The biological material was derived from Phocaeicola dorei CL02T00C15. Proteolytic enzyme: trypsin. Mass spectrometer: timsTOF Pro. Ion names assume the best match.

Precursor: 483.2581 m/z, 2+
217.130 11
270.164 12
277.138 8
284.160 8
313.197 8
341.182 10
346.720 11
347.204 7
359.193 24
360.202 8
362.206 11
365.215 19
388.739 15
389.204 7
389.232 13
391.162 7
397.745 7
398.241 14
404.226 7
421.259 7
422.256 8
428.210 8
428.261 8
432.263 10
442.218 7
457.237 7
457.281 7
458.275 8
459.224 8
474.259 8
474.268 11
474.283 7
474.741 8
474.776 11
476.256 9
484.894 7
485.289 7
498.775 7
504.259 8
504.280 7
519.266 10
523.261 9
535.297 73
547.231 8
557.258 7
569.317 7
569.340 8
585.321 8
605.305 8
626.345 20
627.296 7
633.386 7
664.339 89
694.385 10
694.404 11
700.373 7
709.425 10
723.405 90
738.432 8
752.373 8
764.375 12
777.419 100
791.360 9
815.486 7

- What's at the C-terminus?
  Arginine, written R.

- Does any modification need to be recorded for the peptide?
  None.

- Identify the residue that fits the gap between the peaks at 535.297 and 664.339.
  The match is glutamate (E): gap 129.042, residue mass 129.043.

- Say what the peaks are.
  421.26 = y3 +FVR | 535.30 = y4 +N | 664.34 = y5 +E | 777.42 = y6 +L | 404.23 = y3-NH3 | 284.16 = b3-H2O | 474.26 = precursor-H2O++ | 474.74 = precursor-NH3++ | 391.16 = internal ENF

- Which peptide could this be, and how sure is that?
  {"STLENFVR": "95%"}